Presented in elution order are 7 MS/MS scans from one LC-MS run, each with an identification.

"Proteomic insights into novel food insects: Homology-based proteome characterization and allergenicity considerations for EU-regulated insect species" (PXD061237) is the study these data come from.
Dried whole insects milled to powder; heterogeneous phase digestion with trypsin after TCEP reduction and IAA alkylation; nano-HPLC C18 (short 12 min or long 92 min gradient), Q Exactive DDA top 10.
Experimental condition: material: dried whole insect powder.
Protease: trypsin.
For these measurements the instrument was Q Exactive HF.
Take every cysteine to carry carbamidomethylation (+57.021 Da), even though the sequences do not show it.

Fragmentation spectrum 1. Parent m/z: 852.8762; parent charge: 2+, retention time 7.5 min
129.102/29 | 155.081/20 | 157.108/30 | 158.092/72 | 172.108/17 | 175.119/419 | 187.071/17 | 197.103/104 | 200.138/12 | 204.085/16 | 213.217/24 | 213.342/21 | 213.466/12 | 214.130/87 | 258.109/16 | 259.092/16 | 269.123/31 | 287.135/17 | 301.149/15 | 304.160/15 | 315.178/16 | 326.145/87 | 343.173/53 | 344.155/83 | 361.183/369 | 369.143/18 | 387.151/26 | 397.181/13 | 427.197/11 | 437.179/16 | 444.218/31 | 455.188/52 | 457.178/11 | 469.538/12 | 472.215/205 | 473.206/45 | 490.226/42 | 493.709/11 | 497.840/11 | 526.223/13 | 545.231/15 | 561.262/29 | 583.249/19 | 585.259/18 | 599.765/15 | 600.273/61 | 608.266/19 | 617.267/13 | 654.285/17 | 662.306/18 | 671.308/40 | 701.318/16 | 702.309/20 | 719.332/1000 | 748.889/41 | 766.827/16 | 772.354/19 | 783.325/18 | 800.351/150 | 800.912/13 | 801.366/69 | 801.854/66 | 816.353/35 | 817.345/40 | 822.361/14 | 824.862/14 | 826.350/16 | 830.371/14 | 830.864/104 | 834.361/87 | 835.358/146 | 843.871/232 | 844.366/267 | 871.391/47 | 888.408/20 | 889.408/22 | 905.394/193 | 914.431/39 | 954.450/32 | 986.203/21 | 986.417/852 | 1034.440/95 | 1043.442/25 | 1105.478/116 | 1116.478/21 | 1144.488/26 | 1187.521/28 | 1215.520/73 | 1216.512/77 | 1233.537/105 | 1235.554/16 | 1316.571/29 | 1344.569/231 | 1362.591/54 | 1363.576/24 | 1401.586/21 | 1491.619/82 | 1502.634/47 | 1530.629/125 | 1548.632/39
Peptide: GREEQAEADGTAEGER
How sure: 0.99
Fragment annotation: y7 719.332, b9 986.417, y1 175.119, y3 361.183, p-NH3++ 844.366, p-H2O++ 843.871, b13 1344.569, b4 472.215, y9 905.394, b7 800.351, b15 1530.629, y11 1105.478, y12 1233.537, b2-NH3 197.103, y10 1034.440, b2 214.130, b3-NH3 326.145, y8 834.361, y3-NH3 344.155, y14 1491.619, y12-NH3 1216.512, b12 1215.520, y1-NH3 158.092, b5 600.273, b3 343.173, b4-NH3 455.188, a15 1502.634, b8 871.391, y4 490.226, b6 671.308, y8-H2O 816.353, a4 444.218, y1-H2O 157.108, a13 1316.571, y5 561.262, a12 1187.521, b11 1144.488, int EEQ 387.151, b10 1043.442, b14 1401.586, y7-NH3 702.309, a7 772.354, b5-NH3 583.249, b12++ 608.266, int EEQ-H2O 369.143, y6 662.306, b7-NH3 783.325, int AD 187.071, b6-NH3 654.285, y2-NH3 287.135, int EQ 258.109, y7-H2O 701.318, a3 315.178, int EE 259.092, y2 304.160, y12++ 617.267, b8-H2O++ 427.197, b9++ 493.709

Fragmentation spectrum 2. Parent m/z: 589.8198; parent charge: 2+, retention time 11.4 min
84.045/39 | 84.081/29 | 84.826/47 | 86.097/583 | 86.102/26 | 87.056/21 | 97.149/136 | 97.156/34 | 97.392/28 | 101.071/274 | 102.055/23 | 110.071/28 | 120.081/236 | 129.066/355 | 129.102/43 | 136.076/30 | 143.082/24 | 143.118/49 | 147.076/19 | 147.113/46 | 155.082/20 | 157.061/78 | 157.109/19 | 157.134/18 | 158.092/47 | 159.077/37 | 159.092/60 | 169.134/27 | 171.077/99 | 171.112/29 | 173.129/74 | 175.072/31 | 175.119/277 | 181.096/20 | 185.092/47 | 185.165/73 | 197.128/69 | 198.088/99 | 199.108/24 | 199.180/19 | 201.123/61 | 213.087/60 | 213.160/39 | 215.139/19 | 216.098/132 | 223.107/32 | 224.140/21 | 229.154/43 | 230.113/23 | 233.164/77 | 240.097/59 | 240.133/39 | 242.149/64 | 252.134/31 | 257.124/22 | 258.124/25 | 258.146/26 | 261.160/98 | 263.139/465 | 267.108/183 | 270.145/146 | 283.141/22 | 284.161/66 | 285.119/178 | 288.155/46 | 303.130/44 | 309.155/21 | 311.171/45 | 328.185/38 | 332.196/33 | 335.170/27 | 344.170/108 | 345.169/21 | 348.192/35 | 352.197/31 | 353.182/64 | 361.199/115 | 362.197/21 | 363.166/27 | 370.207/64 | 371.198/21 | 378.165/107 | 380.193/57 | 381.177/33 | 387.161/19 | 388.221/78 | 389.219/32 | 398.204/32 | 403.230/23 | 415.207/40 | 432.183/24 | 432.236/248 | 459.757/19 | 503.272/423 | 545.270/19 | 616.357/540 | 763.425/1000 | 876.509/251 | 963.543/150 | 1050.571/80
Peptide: GASSLFLAAWR
How sure: 0.99
Fragment annotation: y6 763.425, imm. L/I 86.097, y5 616.357, y4 503.272, b2 129.066, y1 175.119, a2 101.071, y7 876.509, y3 432.236, imm. F 120.081, b4-H2O 285.119, y8 963.543, int SSL-H2O 270.145, b3 216.098, y2 361.199, y2-NH3 344.170, b3-H2O 198.088, int LF 261.160, y9 1050.571, int SS-H2O 157.061, int LF-CO 233.164, int SL-CO 173.129, int SL 201.123, imm. W 159.092, y1-NH3 158.092, int SSL 288.155, b4 303.130, y3-NH3 415.207, int AS 159.077, int SLF 348.192, int FLA 332.196, b5-H2O 398.204, int SS 175.072, int AW 258.124, int AA 143.082, int SS-CO 147.076, b6-H2O 545.270, y1-H2O 157.109

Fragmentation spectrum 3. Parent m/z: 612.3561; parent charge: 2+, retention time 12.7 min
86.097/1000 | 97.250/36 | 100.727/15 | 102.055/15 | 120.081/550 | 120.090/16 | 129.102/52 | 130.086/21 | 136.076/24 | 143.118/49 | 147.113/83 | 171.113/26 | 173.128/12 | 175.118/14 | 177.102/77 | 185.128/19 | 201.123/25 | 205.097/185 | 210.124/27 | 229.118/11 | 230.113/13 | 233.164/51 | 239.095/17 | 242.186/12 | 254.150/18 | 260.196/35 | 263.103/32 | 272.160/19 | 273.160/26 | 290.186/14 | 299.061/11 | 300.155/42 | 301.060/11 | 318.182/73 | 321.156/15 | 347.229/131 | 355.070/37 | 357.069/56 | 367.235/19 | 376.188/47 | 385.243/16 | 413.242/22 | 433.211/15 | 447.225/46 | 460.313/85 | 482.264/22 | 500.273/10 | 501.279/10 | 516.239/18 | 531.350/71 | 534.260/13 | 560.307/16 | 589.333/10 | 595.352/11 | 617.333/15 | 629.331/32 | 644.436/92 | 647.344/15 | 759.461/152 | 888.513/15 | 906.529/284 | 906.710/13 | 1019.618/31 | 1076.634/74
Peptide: FGIFDLALSLK
How sure: 0.99
Fragment annotation: imm. L/I 86.097, imm. F 120.081, y8 906.529, b2 205.097, y7 759.461, y3 347.229, y6 644.436, y4 460.313, y1 147.113, a2 177.102, y10 1076.634, b3 318.182, y5 531.350, y1-H2O 129.102, int GI-CO 143.118, int IFD 376.188, int FDLA 447.225, int DLA 300.155, y2 260.196, int FD 263.103, y9 1019.618, int GI 171.113, int LS 201.123, int DLAL 413.242, y1-NH3 130.086, int ALS 272.160, int LA 185.128, int ALS-H2O 254.150, int LALS 385.243, int GIFD 433.211, y8-H2O 888.513, a3 290.186, int LS-CO 173.128, y2-H2O 242.186, int DL 229.118

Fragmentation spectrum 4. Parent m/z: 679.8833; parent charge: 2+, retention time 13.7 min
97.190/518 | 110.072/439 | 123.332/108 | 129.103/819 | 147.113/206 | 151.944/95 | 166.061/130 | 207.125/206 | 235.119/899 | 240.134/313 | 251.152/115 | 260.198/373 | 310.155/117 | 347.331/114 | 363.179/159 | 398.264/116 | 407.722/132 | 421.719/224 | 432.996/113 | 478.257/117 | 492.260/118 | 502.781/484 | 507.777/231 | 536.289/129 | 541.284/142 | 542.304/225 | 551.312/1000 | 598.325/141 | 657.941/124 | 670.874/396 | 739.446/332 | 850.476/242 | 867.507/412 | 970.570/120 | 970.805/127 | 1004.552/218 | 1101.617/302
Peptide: EKPHQGITAHLK
How sure: 0.99
Fragment annotation: y10++ 551.312, int PH 235.119, y1-H2O 129.103, y9++ 502.781, imm. H 110.072, y8 867.507, p-H2O++ 670.874, y2 260.198, y7 739.446, b2-H2O 240.134, y10 1101.617, y8-NH3 850.476, y10-H2O++ 542.304, y9 1004.552, int PH-CO 207.125, y1 147.113, int PHQ 363.179, b10-H2O++ 541.284, b4 492.260, int HL 251.152

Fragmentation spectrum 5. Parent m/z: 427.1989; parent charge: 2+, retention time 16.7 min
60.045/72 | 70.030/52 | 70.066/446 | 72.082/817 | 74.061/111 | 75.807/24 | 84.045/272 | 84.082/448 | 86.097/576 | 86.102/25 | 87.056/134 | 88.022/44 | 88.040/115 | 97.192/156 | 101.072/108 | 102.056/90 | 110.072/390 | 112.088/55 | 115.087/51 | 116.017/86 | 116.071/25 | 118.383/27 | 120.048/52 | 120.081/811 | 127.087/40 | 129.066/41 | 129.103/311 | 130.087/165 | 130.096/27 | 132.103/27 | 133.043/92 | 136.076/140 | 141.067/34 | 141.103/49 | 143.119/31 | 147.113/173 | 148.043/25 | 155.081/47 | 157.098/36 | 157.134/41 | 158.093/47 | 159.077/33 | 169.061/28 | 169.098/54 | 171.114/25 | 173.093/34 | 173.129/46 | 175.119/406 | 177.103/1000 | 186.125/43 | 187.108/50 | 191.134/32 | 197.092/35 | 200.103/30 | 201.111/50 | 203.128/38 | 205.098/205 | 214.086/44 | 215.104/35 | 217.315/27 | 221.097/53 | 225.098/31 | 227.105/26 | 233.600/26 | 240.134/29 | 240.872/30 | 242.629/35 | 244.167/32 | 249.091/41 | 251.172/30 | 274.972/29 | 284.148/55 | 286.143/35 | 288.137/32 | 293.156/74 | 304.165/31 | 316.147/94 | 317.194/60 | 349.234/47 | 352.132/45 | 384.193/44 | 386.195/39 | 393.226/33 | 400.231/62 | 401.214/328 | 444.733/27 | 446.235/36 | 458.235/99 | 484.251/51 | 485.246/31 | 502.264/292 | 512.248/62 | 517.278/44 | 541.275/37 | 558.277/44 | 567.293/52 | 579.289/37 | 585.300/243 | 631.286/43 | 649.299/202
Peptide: GFM[+15.9949]TPER
How sure: 0.98
Fragment annotation: a2 177.103, imm. F 120.081, imm. P 70.066, y1 175.119, y3 401.214, y4 502.264, imm. E-H2O 84.045, y5-CH4SO 585.300, b2 205.098, y5 649.299, imm. T 74.061, y5-H2O++ 316.147, imm. E 102.056, imm. R-NH3 112.088, y4-H2O 484.251, y1-NH3 158.093, b3 352.132, y3-NH3 384.193, y5-H2O 631.286, y4-H2O++ 242.629, b3-CH4SO 288.137, y2 304.165

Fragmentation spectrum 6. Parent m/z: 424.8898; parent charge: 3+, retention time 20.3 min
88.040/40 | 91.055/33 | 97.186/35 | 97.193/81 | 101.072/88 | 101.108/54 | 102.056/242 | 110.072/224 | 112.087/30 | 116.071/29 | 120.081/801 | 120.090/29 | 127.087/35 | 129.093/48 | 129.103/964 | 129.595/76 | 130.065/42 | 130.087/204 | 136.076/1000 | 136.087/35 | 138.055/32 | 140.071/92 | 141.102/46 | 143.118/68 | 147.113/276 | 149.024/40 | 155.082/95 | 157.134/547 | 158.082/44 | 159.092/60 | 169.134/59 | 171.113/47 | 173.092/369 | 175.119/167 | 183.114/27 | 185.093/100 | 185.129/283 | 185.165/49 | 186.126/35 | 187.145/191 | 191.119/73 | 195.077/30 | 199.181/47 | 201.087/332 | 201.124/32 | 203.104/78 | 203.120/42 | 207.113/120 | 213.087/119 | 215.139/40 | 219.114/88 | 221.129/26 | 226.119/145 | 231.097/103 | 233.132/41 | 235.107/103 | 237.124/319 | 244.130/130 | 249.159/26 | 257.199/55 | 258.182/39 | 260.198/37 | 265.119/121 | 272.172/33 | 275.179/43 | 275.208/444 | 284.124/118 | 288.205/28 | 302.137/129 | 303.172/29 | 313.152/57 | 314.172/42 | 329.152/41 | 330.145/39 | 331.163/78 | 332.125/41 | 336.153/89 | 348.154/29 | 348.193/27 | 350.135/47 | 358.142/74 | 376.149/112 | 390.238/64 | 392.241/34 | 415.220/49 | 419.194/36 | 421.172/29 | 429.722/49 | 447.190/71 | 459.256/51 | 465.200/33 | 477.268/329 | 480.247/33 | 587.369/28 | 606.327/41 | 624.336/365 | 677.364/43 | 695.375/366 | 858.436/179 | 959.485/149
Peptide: LAETYAFSDKK
How sure: 0.99
Fragment annotation: imm. Y 136.076, y1-H2O 129.103, imm. F 120.081, a2 157.134, y2 275.208, int AE-CO 173.092, y6 695.375, y5 624.336, int AE 201.087, y4 477.268, int TY-CO 237.124, b2 185.129, y1 147.113, imm. E 102.056, y1-NH3 130.087, y7 858.436, y8 959.485, int DK 244.130, int AET 302.137, int TY 265.119, int YA-CO 207.113, int ET-H2O 213.087, int AET-H2O 284.124, int ET 231.097, int YA 235.107, int TYA 336.153, int AF 219.114, int ET-CO 203.104, int SDK 331.163, y2-NH3++ 129.595, int AF-CO 191.119, y3 390.238, int SDK-H2O 313.152, y2-H2O 257.199, imm. K 101.108, y4-H2O 459.256, y7++ 429.722, b4 415.220, int FSD 350.135, y6-H2O 677.364, b3 314.172, int FSD-H2O 332.125, y5-H2O 606.327, imm. D 88.040, y2-NH3 258.182, y8++ 480.247, int AETY 465.200, int AFSD 421.172, y6++ 348.193

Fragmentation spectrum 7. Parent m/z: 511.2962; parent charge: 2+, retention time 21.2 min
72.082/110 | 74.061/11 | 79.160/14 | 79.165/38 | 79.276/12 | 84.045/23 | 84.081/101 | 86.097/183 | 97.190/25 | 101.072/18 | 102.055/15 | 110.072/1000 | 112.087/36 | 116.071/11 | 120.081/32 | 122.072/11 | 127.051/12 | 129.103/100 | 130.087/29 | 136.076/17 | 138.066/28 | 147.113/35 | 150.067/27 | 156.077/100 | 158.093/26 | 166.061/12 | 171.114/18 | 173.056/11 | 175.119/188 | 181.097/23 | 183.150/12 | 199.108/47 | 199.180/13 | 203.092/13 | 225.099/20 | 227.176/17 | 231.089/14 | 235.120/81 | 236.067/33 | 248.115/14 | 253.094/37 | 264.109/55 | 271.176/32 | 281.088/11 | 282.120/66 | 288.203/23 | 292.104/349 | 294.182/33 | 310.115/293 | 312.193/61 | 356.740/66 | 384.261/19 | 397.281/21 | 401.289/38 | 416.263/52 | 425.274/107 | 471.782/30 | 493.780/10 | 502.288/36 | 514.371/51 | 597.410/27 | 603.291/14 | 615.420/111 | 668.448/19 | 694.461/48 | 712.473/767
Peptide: GDHPTIIIR
How sure: 0.99
Fragment annotation: imm. H 110.072, y6 712.473, b3-H2O 292.104, b3 310.115, y1 175.119, imm. L/I 86.097, y5 615.420, y7++ 425.274, int HP 235.120, a3 282.120, y6++ 356.740, int PTI 312.193, y7-H2O++ 416.263, y4 514.371, y6-H2O 694.461, int PT 199.108, y3 401.289, int DH 253.094, p-H2O++ 502.288, imm. R-NH3 112.087, int PTI-H2O 294.182, y2-NH3 271.176, y5-H2O 597.410, y1-NH3 158.093, y2 288.203, int PT-H2O 181.097, int DH-CO 225.099, y3-NH3 384.261, int PT-CO 171.114, int II 227.176, b6-H2O 603.291, int II-CO 199.180, imm. T 74.061, b2 173.056